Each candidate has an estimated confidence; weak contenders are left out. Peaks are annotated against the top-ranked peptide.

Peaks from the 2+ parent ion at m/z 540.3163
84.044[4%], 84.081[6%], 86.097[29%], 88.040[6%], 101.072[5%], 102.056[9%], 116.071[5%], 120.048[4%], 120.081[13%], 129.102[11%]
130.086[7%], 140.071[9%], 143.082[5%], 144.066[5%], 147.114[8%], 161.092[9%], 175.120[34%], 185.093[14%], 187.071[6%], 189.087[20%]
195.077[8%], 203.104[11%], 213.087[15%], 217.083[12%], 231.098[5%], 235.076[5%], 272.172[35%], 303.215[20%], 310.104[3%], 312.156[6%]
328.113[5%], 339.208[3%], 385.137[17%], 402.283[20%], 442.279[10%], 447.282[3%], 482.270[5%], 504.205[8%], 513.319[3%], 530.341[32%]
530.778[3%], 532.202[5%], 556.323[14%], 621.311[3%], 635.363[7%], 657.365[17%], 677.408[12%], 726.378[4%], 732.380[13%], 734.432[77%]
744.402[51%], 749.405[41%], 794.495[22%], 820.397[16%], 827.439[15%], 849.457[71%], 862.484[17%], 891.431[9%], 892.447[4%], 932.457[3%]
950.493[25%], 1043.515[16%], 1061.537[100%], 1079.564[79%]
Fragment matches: {"175.120": "y1", "303.215": "y2", "794.495": "y6", "447.282": "y7 2+", "187.071": "b2", "88.040": "a1", "84.081": "imm(K-NH3)", "86.097": "imm(L/I)"}
First choice: DAVSYIKKR
Certainty: good
Modifications: none
Calculated mass: 1078.6135 Da
Error: +4.2 ppm
Backbone bonds with an ion: 4 of 8
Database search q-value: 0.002
Protein match: E3 UFM1-protein ligase 1 (UFL1, O94874)
Protein positions: 279-287
Precursor neutral mass: 1078.618 Da
Probably mixed in: ETDGFQVKR (2+), giving b2 231.098, y3 402.283, y4 530.341, y5 677.408, y6 734.432, y7 849.457

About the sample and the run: The sample was obtained from Homo sapiens. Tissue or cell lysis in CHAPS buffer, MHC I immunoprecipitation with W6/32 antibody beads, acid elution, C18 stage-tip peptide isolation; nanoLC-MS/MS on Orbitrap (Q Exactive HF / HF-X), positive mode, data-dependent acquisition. Recorded for this sample: extract: MHC class I immunoprecipitated peptides. Which protease was used? None; the peptides were measured undigested.